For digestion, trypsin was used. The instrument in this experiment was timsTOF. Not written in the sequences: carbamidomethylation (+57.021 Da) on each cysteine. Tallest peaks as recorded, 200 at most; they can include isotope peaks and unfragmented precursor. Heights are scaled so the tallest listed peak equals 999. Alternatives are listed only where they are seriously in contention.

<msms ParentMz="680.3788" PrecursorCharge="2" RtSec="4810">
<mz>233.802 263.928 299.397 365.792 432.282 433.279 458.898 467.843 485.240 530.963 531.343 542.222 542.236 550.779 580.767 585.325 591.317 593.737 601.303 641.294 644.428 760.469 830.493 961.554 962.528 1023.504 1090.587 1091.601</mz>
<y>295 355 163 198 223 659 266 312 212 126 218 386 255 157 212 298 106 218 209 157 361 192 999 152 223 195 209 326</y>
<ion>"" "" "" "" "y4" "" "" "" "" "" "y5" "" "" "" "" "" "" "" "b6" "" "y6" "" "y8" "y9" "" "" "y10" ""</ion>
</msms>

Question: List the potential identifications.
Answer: GIVEMADLVAITK
Confidence: 99%
Also possible: none found

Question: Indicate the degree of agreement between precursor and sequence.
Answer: The deviation from the calculated m/z of 680.3812 is -3.6 ppm.